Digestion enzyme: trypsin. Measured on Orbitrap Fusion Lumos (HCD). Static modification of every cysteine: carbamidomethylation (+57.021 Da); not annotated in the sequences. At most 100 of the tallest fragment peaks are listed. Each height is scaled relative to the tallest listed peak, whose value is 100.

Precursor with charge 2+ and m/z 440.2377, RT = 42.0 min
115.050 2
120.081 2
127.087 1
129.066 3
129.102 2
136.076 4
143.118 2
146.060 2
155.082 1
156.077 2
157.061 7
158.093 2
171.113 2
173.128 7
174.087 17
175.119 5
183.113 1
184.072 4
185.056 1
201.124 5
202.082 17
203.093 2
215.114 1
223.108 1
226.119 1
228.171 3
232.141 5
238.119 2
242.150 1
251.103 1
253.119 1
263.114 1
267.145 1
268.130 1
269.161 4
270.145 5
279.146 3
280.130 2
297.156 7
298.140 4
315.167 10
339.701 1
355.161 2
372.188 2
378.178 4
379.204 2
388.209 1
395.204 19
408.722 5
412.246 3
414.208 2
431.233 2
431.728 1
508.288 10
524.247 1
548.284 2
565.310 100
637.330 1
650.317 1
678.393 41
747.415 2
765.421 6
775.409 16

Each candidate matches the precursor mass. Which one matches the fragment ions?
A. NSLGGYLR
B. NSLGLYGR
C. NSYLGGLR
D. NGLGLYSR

Candidate B. How many b and y ions match? 9 for A, 11 for B, 5 for C and 2 for D.

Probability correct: 0.99
Matched peaks:
y5	565.310
y6	678.393
y3	395.204
b2	202.082
a2	174.087
y4	508.288
b3	315.167
b3-H2O	297.156
int. SL-CO	173.128
y7	765.421
y2	232.141
int. SL	201.124
y1	175.119
b2-H2O	184.072
y3-NH3	378.178
imm Y	136.076
b3-NH3	298.140
int. LG	171.113
int. LG-CO	143.118
b4	372.188
b4-NH3	355.161
y1-NH3	158.093
y5-NH3	548.284
y7-H2O	747.415
parent-H2O(2+)	431.233
y2-NH3	215.114
y6(2+)	339.701
parent-NH3(2+)	431.728
int. SL-H2O	183.113
b2-NH3	185.056